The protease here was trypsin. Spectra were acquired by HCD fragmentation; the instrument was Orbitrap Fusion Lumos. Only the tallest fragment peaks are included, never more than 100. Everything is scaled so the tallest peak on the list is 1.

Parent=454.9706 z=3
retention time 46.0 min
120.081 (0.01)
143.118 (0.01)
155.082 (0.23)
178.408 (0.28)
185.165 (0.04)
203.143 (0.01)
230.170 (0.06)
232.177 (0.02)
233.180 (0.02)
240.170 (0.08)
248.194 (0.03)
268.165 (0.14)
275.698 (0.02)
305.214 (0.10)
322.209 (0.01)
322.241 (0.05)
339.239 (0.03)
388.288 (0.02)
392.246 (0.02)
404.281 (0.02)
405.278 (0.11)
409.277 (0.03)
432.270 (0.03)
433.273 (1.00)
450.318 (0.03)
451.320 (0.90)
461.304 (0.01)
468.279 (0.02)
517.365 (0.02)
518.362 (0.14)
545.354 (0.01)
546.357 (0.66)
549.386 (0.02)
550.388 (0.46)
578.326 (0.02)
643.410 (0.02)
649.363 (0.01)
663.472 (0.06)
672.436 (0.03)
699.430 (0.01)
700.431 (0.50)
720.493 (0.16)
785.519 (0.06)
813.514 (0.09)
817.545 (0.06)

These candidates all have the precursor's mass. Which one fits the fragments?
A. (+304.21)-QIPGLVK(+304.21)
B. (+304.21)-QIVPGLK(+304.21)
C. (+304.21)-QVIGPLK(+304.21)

The answer is A. The counts of b and y ions that match are 12 for A, 5 for B and 2 for C.

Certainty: 99%
Fragment annotation: PG internal 155.082; IPG internal 268.165; y2²⁺ 275.698; tag ion 305.214; a1 405.278; y5²⁺ 409.277; b1 433.273; y1 451.320; a2 518.362; b2 546.357; y2 550.388; b3 643.410; y3 663.472; a4 672.436; b4 700.431; y4 720.493; a5 785.519; b5 813.514; y5 817.545